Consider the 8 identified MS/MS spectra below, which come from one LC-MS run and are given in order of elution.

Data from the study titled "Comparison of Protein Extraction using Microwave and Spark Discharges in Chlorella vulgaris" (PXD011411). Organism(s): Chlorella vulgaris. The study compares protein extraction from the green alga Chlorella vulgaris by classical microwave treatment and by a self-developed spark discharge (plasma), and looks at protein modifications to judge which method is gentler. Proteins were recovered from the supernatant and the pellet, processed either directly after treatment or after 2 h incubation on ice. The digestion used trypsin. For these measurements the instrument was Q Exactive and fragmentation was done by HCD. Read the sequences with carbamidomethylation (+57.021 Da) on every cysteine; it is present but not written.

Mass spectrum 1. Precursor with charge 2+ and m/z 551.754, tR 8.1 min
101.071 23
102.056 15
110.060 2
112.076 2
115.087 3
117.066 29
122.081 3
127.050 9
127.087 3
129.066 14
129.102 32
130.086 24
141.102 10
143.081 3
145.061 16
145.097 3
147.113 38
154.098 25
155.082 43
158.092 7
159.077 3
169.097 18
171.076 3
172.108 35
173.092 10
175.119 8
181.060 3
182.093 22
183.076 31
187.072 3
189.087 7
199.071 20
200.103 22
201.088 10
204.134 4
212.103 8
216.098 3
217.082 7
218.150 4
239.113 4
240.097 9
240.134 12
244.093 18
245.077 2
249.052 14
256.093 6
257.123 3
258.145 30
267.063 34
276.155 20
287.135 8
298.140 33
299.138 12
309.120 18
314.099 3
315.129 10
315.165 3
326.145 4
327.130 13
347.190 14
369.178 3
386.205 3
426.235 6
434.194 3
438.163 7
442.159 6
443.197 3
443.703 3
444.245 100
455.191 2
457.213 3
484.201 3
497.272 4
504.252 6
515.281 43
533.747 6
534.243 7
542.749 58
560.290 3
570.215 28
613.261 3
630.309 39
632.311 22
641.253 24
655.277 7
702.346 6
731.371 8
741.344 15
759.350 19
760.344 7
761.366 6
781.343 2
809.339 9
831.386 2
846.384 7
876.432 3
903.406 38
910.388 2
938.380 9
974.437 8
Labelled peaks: 147.113 y1 +K, 276.155 y2 +E, 347.190 y3 +A, 444.245 y4 +P, 515.281 y5 +A, 258.145 y5++, 630.309 y6 +D, 759.350 y7 +E, 846.384 y8 +S, 903.406 y9 +G, 974.437 y10 +A, 200.103 b2 +QA, 257.123 b3 +G, 129.102 y1-H2O, 130.086 y1-NH3, 426.235 y4-H2O, 497.272 y5-H2O, 741.344 y7-H2O, 443.197 y9-H2O++, 182.093 b2-H2O, 183.076 b2-NH3, 239.113 b3-H2O, 240.097 b3-NH3, 326.145 b4-H2O, 327.130 b4-NH3, 455.191 b5-H2O, 570.215 b6-H2O, 641.253 b7-H2O, 809.339 b9-H2O, 938.380 b10-H2O, 101.071 a1, 172.108 a2, 542.749 precursor-H2O++, 117.066 int(GS-CO), 127.050 int(GS-H2O), 129.066 int(AG), 141.102 int(AP-CO), 145.061 int(GS), 159.077 int(DA-CO), 169.097 int(AP), 173.092 int(AE-CO), 187.072 int(DA), 189.087 int(SE-CO), 199.071 int(SE-H2O), 201.088 int(AE), 216.098 int(AGS), 217.082 int(SE), 240.134 int(APA), 245.077 int(ED), 298.140 int(PAE), 369.178 int(APAE), 102.056 imm E
Peptide call: QAGSEDAPAEK
Estimated probability: 0.99
Other possibilities: none close
Formula: C44H71N13O20; Monoisotopic mass: 1101.4938 Da; Explained intensity: 72%; Bonds covered: 10 of 10; Organism: Chlorella vulgaris; Residues the ladder does not order: none

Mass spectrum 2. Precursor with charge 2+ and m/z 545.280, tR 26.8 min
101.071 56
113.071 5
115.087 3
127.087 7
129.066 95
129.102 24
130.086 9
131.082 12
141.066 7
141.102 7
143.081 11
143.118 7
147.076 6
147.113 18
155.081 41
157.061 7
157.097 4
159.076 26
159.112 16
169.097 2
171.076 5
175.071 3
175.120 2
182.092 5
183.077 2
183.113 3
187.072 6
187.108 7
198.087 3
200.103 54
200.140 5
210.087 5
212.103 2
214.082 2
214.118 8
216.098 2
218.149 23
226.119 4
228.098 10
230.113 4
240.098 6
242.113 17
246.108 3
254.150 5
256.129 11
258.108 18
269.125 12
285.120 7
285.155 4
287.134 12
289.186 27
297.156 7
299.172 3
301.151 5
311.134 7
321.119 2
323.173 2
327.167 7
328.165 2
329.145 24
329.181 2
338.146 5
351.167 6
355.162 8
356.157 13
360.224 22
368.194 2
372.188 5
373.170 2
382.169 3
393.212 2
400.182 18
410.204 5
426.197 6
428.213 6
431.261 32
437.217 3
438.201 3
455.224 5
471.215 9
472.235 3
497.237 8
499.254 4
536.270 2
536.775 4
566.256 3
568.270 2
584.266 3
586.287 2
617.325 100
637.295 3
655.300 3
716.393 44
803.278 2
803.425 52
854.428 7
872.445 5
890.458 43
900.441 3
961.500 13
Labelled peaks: 147.113 y1 +K, 218.149 y2 +A, 289.186 y3 +A, 360.224 y4 +A, 431.261 y5 +A, 617.325 y7 +AD, 716.393 y8 +V, 803.425 y9 +S, 890.458 y10 +S, 961.500 y11 +A, 129.066 b2 +GA, 200.103 b3 +A, 287.134 b4 +S, 129.102 y1-H2O, 130.086 y1-NH3, 200.140 y2-H2O, 393.212 y9-H2O++, 872.445 y10-H2O, 437.217 y10-NH3++, 182.092 b3-H2O, 269.125 b4-H2O, 356.157 b5-H2O, 455.224 b6-H2O, 101.071 a2, 536.270 precursor-H2O++, 115.087 int(AA-CO), 131.082 int(AS-CO), 141.066 int(AS-H2O), 143.081 int(AA), 147.076 int(SS-CO), 157.061 int(SS-H2O), 159.076 int(AS), 159.112 int(SV-CO), 169.097 int(SV-H2O), 175.071 int(SS), 187.072 int(AD), 187.108 int(SV), 212.103 int(AAS-H2O), 214.118 int(AAA), 228.098 int(ASS-H2O), 230.113 int(AAS), 246.108 int(ASS), 258.108 int(ADA), 285.155 int(AAAA), 329.145 int(ADAA), 373.170 int(SVAD)
Peptide call: GAASSVADAAAAK
Estimated probability: 0.99
Other possibilities: none close
Formula: C44H76N14O18; Monoisotopic mass: 1088.5462 Da; Explained intensity: 74%; Bonds covered: 10 of 12; Organism: Chlorella vulgaris; Residues the ladder does not order: G1-A2, A7-D8

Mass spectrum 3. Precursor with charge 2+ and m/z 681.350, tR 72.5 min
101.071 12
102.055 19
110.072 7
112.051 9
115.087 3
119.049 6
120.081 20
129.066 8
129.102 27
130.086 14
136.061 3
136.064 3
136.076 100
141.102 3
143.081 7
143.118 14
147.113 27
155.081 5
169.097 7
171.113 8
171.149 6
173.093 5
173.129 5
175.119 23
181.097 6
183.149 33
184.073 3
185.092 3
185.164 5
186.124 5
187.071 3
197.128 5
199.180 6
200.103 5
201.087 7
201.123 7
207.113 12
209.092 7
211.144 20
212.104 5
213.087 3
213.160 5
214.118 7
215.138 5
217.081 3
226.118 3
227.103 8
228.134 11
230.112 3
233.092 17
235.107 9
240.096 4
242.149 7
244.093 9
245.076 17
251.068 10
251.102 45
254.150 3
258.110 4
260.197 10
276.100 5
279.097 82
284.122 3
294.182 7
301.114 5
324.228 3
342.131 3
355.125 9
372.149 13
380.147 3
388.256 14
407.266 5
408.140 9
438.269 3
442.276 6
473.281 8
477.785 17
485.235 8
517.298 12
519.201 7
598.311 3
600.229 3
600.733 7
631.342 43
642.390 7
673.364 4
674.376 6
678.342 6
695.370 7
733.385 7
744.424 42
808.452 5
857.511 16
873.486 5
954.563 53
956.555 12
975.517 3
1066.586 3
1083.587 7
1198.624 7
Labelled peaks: 147.113 y1 +K, 260.197 y2 +I, 388.256 y4 +GA, 517.298 y5 +E, 631.342 y6 +N, 744.424 y7 +I, 857.511 y8 +I, 954.563 y9 +P, 477.785 y9++, 1198.624 y11 +DE, 279.097 b2 +YD, 408.140 b3 +E, 129.102 y1-H2O, 130.086 y1-NH3, 1066.586 y10-NH3, 251.102 a2, 380.147 a3, 101.071 int(GA-CO), 129.066 int(GA), 183.149 int(PI-CO), 187.071 int(EG), 209.092 int(EP-H2O), 211.144 int(PI), 217.081 int(DE-CO), 227.103 int(EP), 228.134 int(IN), 240.096 int(EGA-H2O), 242.149 int(GAI), 244.093 int(NE), 245.076 int(DE), 258.110 int(EGA), 301.114 int(NEG), 324.228 int(PII), 342.131 int(DEP), 372.149 int(NEGA), 438.269 int(PIIN), 102.055 imm E, 136.076 imm Y
Peptide call: YDEPIINEGAIK
Estimated probability: 0.99
Other possibilities: none close
Formula: C61H96N14O21; Monoisotopic mass: 1360.6874 Da; Explained intensity: 64%; Bonds covered: 10 of 11; Organism: Chlorella vulgaris; Residues the ladder does not order: G9-A10

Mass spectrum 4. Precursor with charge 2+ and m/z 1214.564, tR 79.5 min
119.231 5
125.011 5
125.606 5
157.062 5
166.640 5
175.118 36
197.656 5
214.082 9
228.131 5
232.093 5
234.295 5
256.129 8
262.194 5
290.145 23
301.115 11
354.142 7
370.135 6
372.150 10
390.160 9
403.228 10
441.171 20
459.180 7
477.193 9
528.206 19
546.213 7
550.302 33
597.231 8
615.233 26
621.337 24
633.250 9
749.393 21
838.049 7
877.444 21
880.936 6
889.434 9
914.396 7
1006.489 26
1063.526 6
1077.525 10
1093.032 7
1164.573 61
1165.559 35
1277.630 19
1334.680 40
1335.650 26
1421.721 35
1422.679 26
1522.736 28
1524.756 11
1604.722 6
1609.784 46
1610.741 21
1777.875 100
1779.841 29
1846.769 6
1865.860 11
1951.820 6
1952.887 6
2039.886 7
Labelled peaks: 175.118 y1 +R, 290.145 y2 +D, 403.228 y3 +L, 550.302 y4 +F, 621.337 y5 +A, 749.393 y6 +Q, 877.444 y7 +Q, 1006.489 y8 +E, 1077.525 y9 +A, 1164.573 y10 +S, 1277.630 y11 +L, 1334.680 y12 +G, 1421.721 y13 +S, 1522.736 y14 +T, 1609.784 y15 +S, 1777.875 y17 +PA, 889.434 y17++, 232.093 b3 +SGS, 390.160 b5 +SA, 477.193 b6 +S, 880.936 y17-NH3++, 214.082 b3-H2O, 301.115 b4-H2O, 372.150 b5-H2O, 459.180 b6-H2O, 546.213 b7-H2O, 633.250 b8-H2O, 256.129 int(SPA)
Peptide call: SGSSASSSPASTSGLSAEQQAFLDR
Estimated probability: 0.99
Other possibilities: none close
Formula: C98H158N30O42; Monoisotopic mass: 2427.1150 Da; Explained intensity: 65%; Bonds covered: 19 of 24; Organism: Chlorella vulgaris; Residues the ladder does not order: S1-S3, S4-A5, P9-A10

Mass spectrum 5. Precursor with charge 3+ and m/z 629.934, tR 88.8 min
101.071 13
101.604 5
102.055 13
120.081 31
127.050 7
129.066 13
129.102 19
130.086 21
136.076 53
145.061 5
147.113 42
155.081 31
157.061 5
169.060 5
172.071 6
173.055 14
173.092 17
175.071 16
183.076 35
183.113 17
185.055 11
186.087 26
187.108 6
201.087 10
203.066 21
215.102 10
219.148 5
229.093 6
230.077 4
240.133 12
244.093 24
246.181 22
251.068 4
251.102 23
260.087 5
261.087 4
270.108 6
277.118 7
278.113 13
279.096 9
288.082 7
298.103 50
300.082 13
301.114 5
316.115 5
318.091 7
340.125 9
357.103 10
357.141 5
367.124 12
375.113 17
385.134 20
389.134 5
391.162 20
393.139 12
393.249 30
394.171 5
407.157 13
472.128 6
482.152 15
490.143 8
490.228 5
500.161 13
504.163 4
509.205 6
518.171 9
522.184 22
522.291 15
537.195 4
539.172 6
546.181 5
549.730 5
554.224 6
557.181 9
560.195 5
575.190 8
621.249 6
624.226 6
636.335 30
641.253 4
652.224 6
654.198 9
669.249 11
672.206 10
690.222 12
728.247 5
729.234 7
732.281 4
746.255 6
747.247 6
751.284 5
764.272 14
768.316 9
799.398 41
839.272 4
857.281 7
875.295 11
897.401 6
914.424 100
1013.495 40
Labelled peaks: 147.113 y1 +K, 246.181 y2 +V, 393.249 y3 +F, 522.291 y4 +E, 636.335 y5 +N, 799.398 y6 +Y, 914.424 y7 +D, 1013.495 y8 +V, 201.087 b2 +EA, 316.115 b3 +D, 518.171 b5 +SD, 575.190 b6 +G, 690.222 b7 +D, 747.247 b8 +G, 875.295 b9 +Q, 129.102 y1-H2O, 130.086 y1-NH3, 897.401 y7-NH3, 183.076 b2-H2O, 298.103 b3-H2O, 385.134 b4-H2O, 500.161 b5-H2O, 557.181 b6-H2O, 672.206 b7-H2O, 729.234 b8-H2O, 857.281 b9-H2O, 102.055 a1, 173.092 a2, 145.061 int(DG-CO), 173.055 int(DG), 175.071 int(DS-CO), 185.055 int(DS-H2O), 186.087 int(GQ), 187.108 int(VD-CO), 203.066 int(DS), 215.102 int(VD), 230.077 int(GDG), 244.093 int(NE), 251.102 int(DY-CO), 260.087 int(SDG), 277.118 int(EF), 278.113 int(YN), 279.096 int(DY), 288.082 int(DGD), 300.082 int(DSD-H2O), 301.114 int(DGQ), 318.091 int(DSD), 375.113 int(DSDG), 391.162 int(NEF), 393.139 int(DYN), 407.157 int(YNE), 490.228 int(NEFV), 522.184 int(DYNE), 554.224 int(YNEF), 101.071 imm Q, 120.081 imm F, 136.076 imm Y
Peptide call: EADSDGDGQVDYNEFVK
Estimated probability: 0.99
Other possibilities: none close
Formula: C79H114N20O34; Monoisotopic mass: 1886.7806 Da; Explained intensity: 76%; Bonds covered: 14 of 16; Organism: Chlorella vulgaris; Residues the ladder does not order: E1-A2, S4-D5

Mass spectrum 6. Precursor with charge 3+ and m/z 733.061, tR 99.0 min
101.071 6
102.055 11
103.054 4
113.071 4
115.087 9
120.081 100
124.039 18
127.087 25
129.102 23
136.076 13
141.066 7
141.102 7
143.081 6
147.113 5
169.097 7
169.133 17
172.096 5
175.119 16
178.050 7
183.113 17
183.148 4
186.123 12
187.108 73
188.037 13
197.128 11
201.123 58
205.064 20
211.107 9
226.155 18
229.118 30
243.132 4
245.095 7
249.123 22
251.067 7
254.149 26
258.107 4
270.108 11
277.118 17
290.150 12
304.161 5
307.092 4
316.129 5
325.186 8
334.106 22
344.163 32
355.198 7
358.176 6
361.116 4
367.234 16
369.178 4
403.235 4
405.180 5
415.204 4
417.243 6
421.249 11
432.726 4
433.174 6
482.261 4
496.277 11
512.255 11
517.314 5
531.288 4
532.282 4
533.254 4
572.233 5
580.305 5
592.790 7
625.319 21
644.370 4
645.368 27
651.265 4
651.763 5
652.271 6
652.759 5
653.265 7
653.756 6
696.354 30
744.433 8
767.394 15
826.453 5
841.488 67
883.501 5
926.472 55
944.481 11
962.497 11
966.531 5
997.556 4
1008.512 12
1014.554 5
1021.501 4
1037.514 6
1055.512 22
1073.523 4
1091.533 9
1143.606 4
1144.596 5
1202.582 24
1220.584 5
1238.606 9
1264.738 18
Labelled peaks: 175.119 y1 +R, 517.314 y5, 645.368 y7 +GA, 744.433 y8 +V, 841.488 y9 +P, 421.249 y9++, 1264.738 y13, 826.453 y17++, 205.064 b2 +GM(+15.99), 334.106 b3 +E, 433.174 b4 +V, 141.066 b2-CH4SO, 270.108 b3-CH4SO, 369.178 b4-CH4SO, 482.261 b5-CH4SO, 405.180 a4, 102.055 imm E
Peptide call: GM(+15.99)EVLDSGKPLNVPVGAATLGR
Estimated probability: 0.90
Other possibilities: none close
Formula: C94H161N27O31S; Monoisotopic mass: 2196.1573 Da; Explained intensity: 19%; Bonds covered: 10 of 21; Organism: Chlorella vulgaris; Residues the ladder does not order: G1-M2, D6-K9, P10-V13, G16-A17, A18-G21

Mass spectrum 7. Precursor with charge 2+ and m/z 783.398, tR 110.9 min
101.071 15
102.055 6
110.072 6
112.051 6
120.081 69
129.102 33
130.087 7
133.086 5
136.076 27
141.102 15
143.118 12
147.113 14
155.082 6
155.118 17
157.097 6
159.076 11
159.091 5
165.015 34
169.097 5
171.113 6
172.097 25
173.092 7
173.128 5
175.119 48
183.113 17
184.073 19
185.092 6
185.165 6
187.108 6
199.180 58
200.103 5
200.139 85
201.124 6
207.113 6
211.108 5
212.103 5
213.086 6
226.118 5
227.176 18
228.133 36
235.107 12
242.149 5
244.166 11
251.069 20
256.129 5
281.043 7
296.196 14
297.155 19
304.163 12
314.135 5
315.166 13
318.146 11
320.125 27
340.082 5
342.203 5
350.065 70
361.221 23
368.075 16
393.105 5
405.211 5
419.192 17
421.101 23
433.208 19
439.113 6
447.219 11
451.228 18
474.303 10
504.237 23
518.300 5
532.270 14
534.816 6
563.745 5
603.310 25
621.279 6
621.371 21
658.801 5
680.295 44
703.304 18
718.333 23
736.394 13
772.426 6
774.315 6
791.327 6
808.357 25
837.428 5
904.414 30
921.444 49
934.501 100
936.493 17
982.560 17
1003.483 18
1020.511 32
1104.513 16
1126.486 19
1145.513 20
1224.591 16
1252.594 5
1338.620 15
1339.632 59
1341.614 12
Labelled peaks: 175.119 y1 +R, 304.163 y2 +E, 451.228 y3 +F, 680.295 y6 +GGD, 808.357 y7 +Q, 921.444 y8 +L, 1020.511 y9 +V, 1224.591 y11 +GF, 1339.632 y12 +D, 227.176 b2 +II, 342.203 b3 +D, 791.327 y7-NH3, 904.414 y8-NH3, 1003.483 y9-NH3, 199.180 a2, 320.125 int(DGF), 419.192 int(DGFV), 433.208 int(IDGF), 101.071 imm Q, 102.055 imm E, 120.081 imm F
Peptide call: IIDGFVLQGGDFER
Estimated probability: 0.99
Other possibilities: none close
Formula: C71H108N18O22; Monoisotopic mass: 1564.7886 Da; Explained intensity: 34%; Bonds covered: 9 of 13; Organism: Chlorella vulgaris; Residues the ladder does not order: G4-F5, G9-D11

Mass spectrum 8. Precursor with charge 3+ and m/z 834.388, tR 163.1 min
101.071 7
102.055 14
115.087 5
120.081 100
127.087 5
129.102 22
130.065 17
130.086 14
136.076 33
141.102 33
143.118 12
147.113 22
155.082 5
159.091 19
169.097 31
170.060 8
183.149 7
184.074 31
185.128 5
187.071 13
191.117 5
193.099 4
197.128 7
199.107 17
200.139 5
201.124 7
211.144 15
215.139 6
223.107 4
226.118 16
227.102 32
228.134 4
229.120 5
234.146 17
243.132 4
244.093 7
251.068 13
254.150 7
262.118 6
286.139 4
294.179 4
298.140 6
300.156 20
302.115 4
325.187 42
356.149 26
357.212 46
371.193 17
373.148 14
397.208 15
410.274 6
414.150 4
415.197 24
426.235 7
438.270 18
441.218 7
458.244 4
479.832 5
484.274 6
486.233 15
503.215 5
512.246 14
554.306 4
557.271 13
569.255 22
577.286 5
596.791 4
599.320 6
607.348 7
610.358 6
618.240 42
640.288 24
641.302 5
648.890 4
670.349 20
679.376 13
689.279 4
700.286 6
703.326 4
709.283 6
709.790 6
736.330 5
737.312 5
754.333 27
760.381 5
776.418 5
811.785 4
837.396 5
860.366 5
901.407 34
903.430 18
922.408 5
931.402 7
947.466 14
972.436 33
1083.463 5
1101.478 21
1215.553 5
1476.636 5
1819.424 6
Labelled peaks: 147.113 y1 +K, 234.146 y2 +S, 397.208 y3 +Y, 199.107 y3++, 569.255 y5 +GD, 640.288 y6 +A, 754.333 y7 +N, 901.407 y8 +F, 972.436 y9 +A, 1101.478 y10 +E, 1476.636 y13 +FDL, 415.197 b3 +LWD, 486.233 b4 +A, 599.320 b5 +L, 670.349 b6 +A, 129.102 y1-H2O, 130.086 y1-NH3, 736.330 y7-H2O, 737.312 y7-NH3, 1083.463 y10-H2O, 244.093 int(AGD), 298.140 int(APE), 300.156 int(DAL), 371.193 int(DALA), 373.148 int(WDA), 503.215 int(PEEF), 618.240 int(PEEFD), 102.055 imm E, 120.081 imm F, 136.076 imm Y, 159.091 imm W
Peptide call: LWDALAPEEFDLEAFNAGDYSK
Estimated probability: 0.99
Other possibilities: none close
Formula: C115H161N25O38; Monoisotopic mass: 2500.1434 Da; Explained intensity: 48%; Bonds covered: 14 of 21; Organism: Chlorella vulgaris; Residues the ladder does not order: L1-D3, P7-E9, F10-L12, G18-D19